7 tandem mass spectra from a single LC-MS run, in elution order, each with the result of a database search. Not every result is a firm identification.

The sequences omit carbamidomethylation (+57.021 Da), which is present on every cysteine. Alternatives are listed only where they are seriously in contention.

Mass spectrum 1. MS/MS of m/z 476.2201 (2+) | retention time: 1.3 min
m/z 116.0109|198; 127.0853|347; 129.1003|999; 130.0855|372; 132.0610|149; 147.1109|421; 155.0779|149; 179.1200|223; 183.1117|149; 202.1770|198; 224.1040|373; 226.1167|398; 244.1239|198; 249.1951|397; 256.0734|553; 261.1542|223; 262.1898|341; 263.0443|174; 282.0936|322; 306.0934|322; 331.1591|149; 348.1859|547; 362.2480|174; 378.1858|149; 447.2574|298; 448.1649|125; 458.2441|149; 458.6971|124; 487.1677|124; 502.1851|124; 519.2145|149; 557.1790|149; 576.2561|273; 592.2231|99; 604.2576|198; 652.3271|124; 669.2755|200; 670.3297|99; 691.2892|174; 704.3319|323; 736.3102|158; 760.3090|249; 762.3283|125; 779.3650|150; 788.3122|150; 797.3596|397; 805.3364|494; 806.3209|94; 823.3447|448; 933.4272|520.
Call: KSDSGDAGSK, toss-up, 40%; or KSDGDTNSK, long shot, 20%
More than one peptide fits the precursor and some of the fragments.
Observed mass: 950.426 Da
Annotation (top candidate):
m/z 116.0109|198 n/a; 127.0853|347 n/a; 129.1003|999 n/a; 130.0855|372 y1-NH3; 132.0610|149 n/a; 147.1109|421 y1; 155.0779|149 n/a; 179.1200|223 n/a; 183.1117|149 n/a; 202.1770|198 n/a; 224.1040|373 n/a; 226.1167|398 n/a; 244.1239|198 n/a; 249.1951|397 n/a; 256.0734|553 n/a; 261.1542|223 n/a; 262.1898|341 n/a; 263.0443|174 n/a; 282.0936|322 n/a; 306.0934|322 n/a; 331.1591|149 b3; 348.1859|547 n/a; 362.2480|174 n/a; 378.1858|149 n/a; 447.2574|298 n/a; 448.1649|125 n/a; 458.2441|149 n/a; 458.6971|124 n/a; 487.1677|124 n/a; 502.1851|124 n/a; 519.2145|149 n/a; 557.1790|149 n/a; 576.2561|273 n/a; 592.2231|99 n/a; 604.2576|198 y7-NH3; 652.3271|124 n/a; 669.2755|200 n/a; 670.3297|99 n/a; 691.2892|174 n/a; 704.3319|323 n/a; 736.3102|158 y8; 760.3090|249 n/a; 762.3283|125 n/a; 779.3650|150 n/a; 788.3122|150 b9-NH3; 797.3596|397 n/a; 805.3364|494 b9; 806.3209|94 y9-NH3; 823.3447|448 y9; 933.4272|520 n/a.

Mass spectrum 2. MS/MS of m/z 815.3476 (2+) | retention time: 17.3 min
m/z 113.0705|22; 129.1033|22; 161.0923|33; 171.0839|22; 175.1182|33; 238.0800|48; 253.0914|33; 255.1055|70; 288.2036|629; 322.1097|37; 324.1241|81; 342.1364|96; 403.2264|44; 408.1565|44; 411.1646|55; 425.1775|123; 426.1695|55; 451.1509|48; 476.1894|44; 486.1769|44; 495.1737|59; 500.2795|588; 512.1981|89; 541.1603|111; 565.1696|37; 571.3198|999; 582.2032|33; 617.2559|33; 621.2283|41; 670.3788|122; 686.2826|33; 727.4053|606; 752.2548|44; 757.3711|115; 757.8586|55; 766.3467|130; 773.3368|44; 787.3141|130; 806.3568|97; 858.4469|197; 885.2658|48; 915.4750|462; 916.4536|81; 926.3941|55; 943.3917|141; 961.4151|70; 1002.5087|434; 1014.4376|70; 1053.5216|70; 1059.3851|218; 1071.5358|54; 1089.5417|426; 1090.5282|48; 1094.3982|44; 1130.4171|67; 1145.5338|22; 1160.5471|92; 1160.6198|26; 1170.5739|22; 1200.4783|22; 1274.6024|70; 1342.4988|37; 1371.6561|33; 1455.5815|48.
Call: TS(ph)SNASSGMGVAPDIR, long shot, 35%; or T(ph)SSNASSGMGVAPDIR, long shot, 35%; or TSS(ph)NASSGMGVAPDIR, long shot, 30%
Too few site-determining ions to place the modification firmly.
Observed mass: 1628.681 Da
Annotation (top candidate):
m/z 113.0705|22 n/a; 129.1033|22 n/a; 161.0923|33 n/a; 171.0839|22 n/a; 175.1182|33 y1; 238.0800|48 n/a; 253.0914|33 n/a; 255.1055|70 n/a; 288.2036|629 y2; 322.1097|37 n/a; 324.1241|81 n/a; 342.1364|96 n/a; 403.2264|44 y3; 408.1565|44 n/a; 411.1646|55 n/a; 425.1775|123 n/a; 426.1695|55 n/a; 451.1509|48 n/a; 476.1894|44 n/a; 486.1769|44 n/a; 495.1737|59 n/a; 500.2795|588 y4; 512.1981|89 n/a; 541.1603|111 b5; 565.1696|37 n/a; 571.3198|999 y5; 582.2032|33 n/a; 617.2559|33 b7-H3PO4; 621.2283|41 n/a; 670.3788|122 y6; 686.2826|33 n/a; 727.4053|606 y7; 752.2548|44 n/a; 757.3711|115 n/a; 757.8586|55 n/a; 766.3467|130 n/a; 773.3368|44 n/a; 787.3141|130 n/a; 806.3568|97 prec-H2O^2; 858.4469|197 y8; 885.2658|48 b9-H2O; 915.4750|462 y9; 916.4536|81 n/a; 926.3941|55 n/a; 943.3917|141 n/a; 961.4151|70 b11-H3PO4; 1002.5087|434 y10; 1014.4376|70 n/a; 1053.5216|70 n/a; 1059.3851|218 b11; 1071.5358|54 y11-H2O; 1089.5417|426 y11; 1090.5282|48 n/a; 1094.3982|44 n/a; 1130.4171|67 b12; 1145.5338|22 n/a; 1160.5471|92 n/a; 1160.6198|26 n/a; 1170.5739|22 n/a; 1200.4783|22 n/a; 1274.6024|70 y13; 1342.4988|37 b14; 1371.6561|33 n/a; 1455.5815|48 b15.

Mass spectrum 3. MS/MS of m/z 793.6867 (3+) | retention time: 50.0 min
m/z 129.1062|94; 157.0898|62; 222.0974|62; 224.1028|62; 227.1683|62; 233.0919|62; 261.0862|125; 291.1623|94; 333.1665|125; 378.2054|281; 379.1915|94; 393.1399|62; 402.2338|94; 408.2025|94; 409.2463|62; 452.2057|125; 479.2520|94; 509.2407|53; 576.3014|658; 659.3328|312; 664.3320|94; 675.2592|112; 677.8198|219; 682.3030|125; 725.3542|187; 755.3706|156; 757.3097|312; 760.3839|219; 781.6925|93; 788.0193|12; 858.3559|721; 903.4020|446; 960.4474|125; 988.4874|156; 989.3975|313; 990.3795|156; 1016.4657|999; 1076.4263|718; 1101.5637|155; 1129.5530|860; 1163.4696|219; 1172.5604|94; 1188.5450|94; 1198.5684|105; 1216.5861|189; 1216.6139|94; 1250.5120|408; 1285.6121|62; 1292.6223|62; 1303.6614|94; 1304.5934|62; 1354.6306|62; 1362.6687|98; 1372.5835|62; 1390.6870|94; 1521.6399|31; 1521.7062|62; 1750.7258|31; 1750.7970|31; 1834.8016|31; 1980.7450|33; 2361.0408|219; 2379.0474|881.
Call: MEEERVELLSSSMTT(ph)PTSSGK, near certain, 99%
Mods: phosphorylation on T15; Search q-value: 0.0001; Observed mass: 2378.038 Da
Annotation:
m/z 129.1062|94 n/a; 157.0898|62 n/a; 222.0974|62 n/a; 224.1028|62 n/a; 227.1683|62 n/a; 233.0919|62 a2; 261.0862|125 b2; 291.1623|94 y3; 333.1665|125 n/a; 378.2054|281 y4; 379.1915|94 n/a; 393.1399|62 n/a; 402.2338|94 n/a; 408.2025|94 n/a; 409.2463|62 n/a; 452.2057|125 b7^2; 479.2520|94 y5; 509.2407|53 n/a; 576.3014|658 y6; 659.3328|312 y7-H3PO4; 664.3320|94 n/a; 675.2592|112 n/a; 677.8198|219 n/a; 682.3030|125 y13^2; 725.3542|187 n/a; 755.3706|156 n/a; 757.3097|312 y7; 760.3839|219 y8-H3PO4; 781.6925|93 n/a; 788.0193|12 prec-NH3^3; 858.3559|721 y8; 903.4020|446 b7; 960.4474|125 n/a; 988.4874|156 n/a; 989.3975|313 y9; 990.3795|156 n/a; 1016.4657|999 b8; 1076.4263|718 y10; 1101.5637|155 a9; 1129.5530|860 b9; 1163.4696|219 y11; 1172.5604|94 n/a; 1188.5450|94 n/a; 1198.5684|105 b10-H2O; 1216.5861|189 b10; 1216.6139|94 n/a; 1250.5120|408 y12; 1285.6121|62 b11-H2O; 1292.6223|62 n/a; 1303.6614|94 n/a; 1304.5934|62 n/a; 1354.6306|62 n/a; 1362.6687|98 n/a; 1372.5835|62 n/a; 1390.6870|94 n/a; 1521.6399|31 n/a; 1521.7062|62 b13; 1750.7258|31 n/a; 1750.7970|31 n/a; 1834.8016|31 n/a; 1980.7450|33 n/a; 2361.0408|219 n/a; 2379.0474|881 prec.

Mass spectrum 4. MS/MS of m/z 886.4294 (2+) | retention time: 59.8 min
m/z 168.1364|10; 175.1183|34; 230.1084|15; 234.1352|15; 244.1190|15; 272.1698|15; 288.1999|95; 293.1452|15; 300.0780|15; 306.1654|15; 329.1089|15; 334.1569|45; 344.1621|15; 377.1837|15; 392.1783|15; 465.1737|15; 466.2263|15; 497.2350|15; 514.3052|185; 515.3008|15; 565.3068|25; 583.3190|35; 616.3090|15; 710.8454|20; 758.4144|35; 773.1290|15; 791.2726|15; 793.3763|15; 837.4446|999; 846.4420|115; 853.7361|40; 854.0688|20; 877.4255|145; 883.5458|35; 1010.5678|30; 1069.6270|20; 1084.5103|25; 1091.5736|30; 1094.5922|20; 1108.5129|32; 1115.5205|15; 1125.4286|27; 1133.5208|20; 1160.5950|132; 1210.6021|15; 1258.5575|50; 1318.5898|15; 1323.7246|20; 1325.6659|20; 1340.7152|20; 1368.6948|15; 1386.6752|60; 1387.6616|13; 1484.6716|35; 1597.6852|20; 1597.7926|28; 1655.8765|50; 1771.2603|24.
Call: WFTQTASLRS(ph)PEIR, near certain, 98%
Mods: phosphorylation on S10; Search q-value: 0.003; Observed mass: 1770.844 Da
Annotation:
m/z 168.1364|10 n/a; 175.1183|34 y1; 230.1084|15 n/a; 234.1352|15 n/a; 244.1190|15 n/a; 272.1698|15 n/a; 288.1999|95 y2; 293.1452|15 n/a; 300.0780|15 n/a; 306.1654|15 a2; 329.1089|15 n/a; 334.1569|45 b2; 344.1621|15 n/a; 377.1837|15 int(FTQ); 392.1783|15 n/a; 465.1737|15 n/a; 466.2263|15 n/a; 497.2350|15 n/a; 514.3052|185 y4; 515.3008|15 n/a; 565.3068|25 n/a; 583.3190|35 y5-H3PO4; 616.3090|15 n/a; 710.8454|20 y12-H2O^2; 758.4144|35 n/a; 773.1290|15 n/a; 791.2726|15 n/a; 793.3763|15 y13^2; 837.4446|999 prec-H3PO4^2; 846.4420|115 n/a; 853.7361|40 n/a; 854.0688|20 n/a; 877.4255|145 prec-H2O^2; 883.5458|35 n/a; 1010.5678|30 y9-H3PO4; 1069.6270|20 n/a; 1084.5103|25 n/a; 1091.5736|30 b9; 1094.5922|20 n/a; 1108.5129|32 n/a; 1115.5205|15 n/a; 1125.4286|27 n/a; 1133.5208|20 n/a; 1160.5950|132 b10-H3PO4; 1210.6021|15 n/a; 1258.5575|50 b10; 1318.5898|15 n/a; 1323.7246|20 n/a; 1325.6659|20 n/a; 1340.7152|20 y12-H3PO4; 1368.6948|15 n/a; 1386.6752|60 b12-H3PO4; 1387.6616|13 n/a; 1484.6716|35 b12; 1597.6852|20 n/a; 1597.7926|28 n/a; 1655.8765|50 n/a; 1771.2603|24 n/a.

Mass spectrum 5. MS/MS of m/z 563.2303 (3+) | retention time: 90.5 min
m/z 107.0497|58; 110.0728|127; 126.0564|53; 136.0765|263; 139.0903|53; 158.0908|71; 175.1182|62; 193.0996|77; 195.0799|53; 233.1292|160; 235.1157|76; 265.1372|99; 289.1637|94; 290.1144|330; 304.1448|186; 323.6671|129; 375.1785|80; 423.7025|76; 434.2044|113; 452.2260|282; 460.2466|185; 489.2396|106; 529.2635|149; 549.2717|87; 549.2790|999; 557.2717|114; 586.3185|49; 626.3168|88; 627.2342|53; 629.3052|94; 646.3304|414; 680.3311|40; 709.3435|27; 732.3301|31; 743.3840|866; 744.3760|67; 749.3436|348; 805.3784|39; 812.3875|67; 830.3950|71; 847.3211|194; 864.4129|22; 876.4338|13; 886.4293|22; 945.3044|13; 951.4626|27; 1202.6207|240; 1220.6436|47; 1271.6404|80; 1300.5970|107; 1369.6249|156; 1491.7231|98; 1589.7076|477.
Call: GYS(ph)PHRS(ph)PPPYGGR, near certain, 99%
Mods: phosphorylation on S3 and phosphorylation on S7; Observed mass: 1686.669 Da
Annotation:
m/z 107.0497|58 n/a; 110.0728|127 immonium H; 126.0564|53 n/a; 136.0765|263 immonium Y; 139.0903|53 n/a; 158.0908|71 y1-NH3; 175.1182|62 y1; 193.0996|77 a2; 195.0799|53 n/a; 233.1292|160 n/a; 235.1157|76 n/a; 265.1372|99 n/a; 289.1637|94 y3; 290.1144|330 b3-H3PO4; 304.1448|186 n/a; 323.6671|129 y6^2; 375.1785|80 n/a; 423.7025|76 n/a; 434.2044|113 y11^3; 452.2260|282 y4; 460.2466|185 n/a; 489.2396|106 n/a; 529.2635|149 n/a; 549.2717|87 n/a; 549.2790|999 y5; 557.2717|114 n/a; 586.3185|49 n/a; 626.3168|88 n/a; 627.2342|53 n/a; 629.3052|94 y6-NH3; 646.3304|414 y6; 680.3311|40 b6-H3PO4; 709.3435|27 n/a; 732.3301|31 n/a; 743.3840|866 y7; 744.3760|67 n/a; 749.3436|348 n/a; 805.3784|39 n/a; 812.3875|67 n/a; 830.3950|71 n/a; 847.3211|194 b7-H3PO4; 864.4129|22 n/a; 876.4338|13 n/a; 886.4293|22 n/a; 945.3044|13 b7; 951.4626|27 n/a; 1202.6207|240 y11-H3PO4; 1220.6436|47 n/a; 1271.6404|80 n/a; 1300.5970|107 y11; 1369.6249|156 y12-H3PO4; 1491.7231|98 n/a; 1589.7076|477 n/a.

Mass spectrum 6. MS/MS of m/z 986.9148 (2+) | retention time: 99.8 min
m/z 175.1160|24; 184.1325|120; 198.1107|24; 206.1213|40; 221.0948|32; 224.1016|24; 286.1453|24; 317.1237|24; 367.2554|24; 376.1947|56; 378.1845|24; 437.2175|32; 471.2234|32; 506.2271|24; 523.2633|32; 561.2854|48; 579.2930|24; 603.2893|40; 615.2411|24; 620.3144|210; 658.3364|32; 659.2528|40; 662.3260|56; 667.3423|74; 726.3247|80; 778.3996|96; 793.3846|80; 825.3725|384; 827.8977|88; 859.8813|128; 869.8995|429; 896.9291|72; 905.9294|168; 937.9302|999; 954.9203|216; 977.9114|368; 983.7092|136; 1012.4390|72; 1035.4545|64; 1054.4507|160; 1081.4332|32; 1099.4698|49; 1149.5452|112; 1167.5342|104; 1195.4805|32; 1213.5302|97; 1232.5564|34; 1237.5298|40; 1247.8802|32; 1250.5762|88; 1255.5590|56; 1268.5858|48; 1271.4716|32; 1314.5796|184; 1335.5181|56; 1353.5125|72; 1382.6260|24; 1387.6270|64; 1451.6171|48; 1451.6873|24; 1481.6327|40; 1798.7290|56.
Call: VGS(ph)PTHTNSSM(ox)GTPFSNR, near certain, 99%
Mods: phosphorylation on S3 and oxidation on M11; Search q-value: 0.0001; Observed mass: 1971.815 Da
Annotation:
m/z 175.1160|24 y1; 184.1325|120 n/a; 198.1107|24 n/a; 206.1213|40 n/a; 221.0948|32 n/a; 224.1016|24 n/a; 286.1453|24 n/a; 317.1237|24 n/a; 367.2554|24 n/a; 376.1947|56 y3; 378.1845|24 n/a; 437.2175|32 int(PTHT); 471.2234|32 n/a; 506.2271|24 y4-NH3; 523.2633|32 y4; 561.2854|48 b6-H3PO4; 579.2930|24 n/a; 603.2893|40 y5-NH3; 615.2411|24 n/a; 620.3144|210 y5; 658.3364|32 n/a; 659.2528|40 b6; 662.3260|56 b7-H3PO4; 667.3423|74 n/a; 726.3247|80 y13^2; 778.3996|96 y7; 793.3846|80 n/a; 825.3725|384 y15^2; 827.8977|88 n/a; 859.8813|128 y16-H3PO4^2; 869.8995|429 n/a; 896.9291|72 n/a; 905.9294|168 n/a; 937.9302|999 prec-H3PO4^2; 954.9203|216 prec-CH4SO^2; 977.9114|368 prec-H2O^2; 983.7092|136 n/a; 1012.4390|72 y9; 1035.4545|64 n/a; 1054.4507|160 n/a; 1081.4332|32 n/a; 1099.4698|49 y10; 1149.5452|112 n/a; 1167.5342|104 n/a; 1195.4805|32 n/a; 1213.5302|97 y11; 1232.5564|34 n/a; 1237.5298|40 n/a; 1247.8802|32 n/a; 1250.5762|88 y12-CH4SO; 1255.5590|56 b13-H3PO4; 1268.5858|48 n/a; 1271.4716|32 n/a; 1314.5796|184 y12; 1335.5181|56 b13-H2O; 1353.5125|72 b13; 1382.6260|24 n/a; 1387.6270|64 n/a; 1451.6171|48 y13; 1451.6873|24 n/a; 1481.6327|40 n/a; 1798.7290|56 b17.

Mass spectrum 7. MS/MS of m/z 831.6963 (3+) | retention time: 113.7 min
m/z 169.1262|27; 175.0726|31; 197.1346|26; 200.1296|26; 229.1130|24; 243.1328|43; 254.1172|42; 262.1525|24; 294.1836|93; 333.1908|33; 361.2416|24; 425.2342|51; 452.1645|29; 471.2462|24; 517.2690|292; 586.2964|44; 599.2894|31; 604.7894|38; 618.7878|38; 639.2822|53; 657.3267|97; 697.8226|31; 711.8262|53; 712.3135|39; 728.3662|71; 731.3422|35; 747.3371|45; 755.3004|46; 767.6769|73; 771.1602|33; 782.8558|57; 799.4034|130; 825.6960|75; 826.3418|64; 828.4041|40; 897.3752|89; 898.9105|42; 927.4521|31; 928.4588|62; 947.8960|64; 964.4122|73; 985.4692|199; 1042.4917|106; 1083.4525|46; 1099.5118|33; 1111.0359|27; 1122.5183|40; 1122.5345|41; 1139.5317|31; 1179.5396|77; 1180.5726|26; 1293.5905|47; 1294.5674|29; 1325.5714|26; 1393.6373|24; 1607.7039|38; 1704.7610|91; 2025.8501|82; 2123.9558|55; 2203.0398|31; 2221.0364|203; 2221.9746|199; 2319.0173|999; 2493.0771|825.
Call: SSPPVMTTNSVDGHGEAAAS(ph)PSASR, near certain, 99%
Mods: phosphorylation on S20; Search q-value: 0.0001; Observed mass: 2492.067 Da
Annotation:
m/z 169.1262|27 n/a; 175.0726|31 b2; 197.1346|26 n/a; 200.1296|26 n/a; 229.1130|24 n/a; 243.1328|43 n/a; 254.1172|42 b3-H2O; 262.1525|24 y2; 294.1836|93 int(PPV); 333.1908|33 y3; 361.2416|24 n/a; 425.2342|51 n/a; 452.1645|29 n/a; 471.2462|24 n/a; 517.2690|292 y5; 586.2964|44 y6-H3PO4; 599.2894|31 b6; 604.7894|38 n/a; 618.7878|38 n/a; 639.2822|53 y13^2; 657.3267|97 y7-H3PO4; 697.8226|31 n/a; 711.8262|53 n/a; 712.3135|39 n/a; 728.3662|71 y8-H3PO4; 731.3422|35 n/a; 747.3371|45 n/a; 755.3004|46 y7; 767.6769|73 n/a; 771.1602|33 n/a; 782.8558|57 n/a; 799.4034|130 y9-H3PO4; 825.6960|75 prec-H2O^3; 826.3418|64 y8; 828.4041|40 n/a; 897.3752|89 y9; 898.9105|42 y19-H3PO4^2; 927.4521|31 n/a; 928.4588|62 y10-H3PO4; 947.8960|64 y19^2; 964.4122|73 n/a; 985.4692|199 y11-H3PO4; 1042.4917|106 n/a; 1083.4525|46 y11; 1099.5118|33 n/a; 1111.0359|27 y23-H3PO4^2; 1122.5183|40 n/a; 1122.5345|41 y12-H3PO4; 1139.5317|31 n/a; 1179.5396|77 y13-H3PO4; 1180.5726|26 n/a; 1293.5905|47 n/a; 1294.5674|29 y14-H3PO4; 1325.5714|26 n/a; 1393.6373|24 y15-H3PO4; 1607.7039|38 n/a; 1704.7610|91 n/a; 2025.8501|82 y20; 2123.9558|55 y22-H3PO4; 2203.0398|31 n/a; 2221.0364|203 y23-H3PO4; 2221.9746|199 y22; 2319.0173|999 y23; 2493.0771|825 prec.

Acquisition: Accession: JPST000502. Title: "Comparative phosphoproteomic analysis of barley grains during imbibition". The proteins had been digested by trypsin. Acquired on TripleTOF 5600.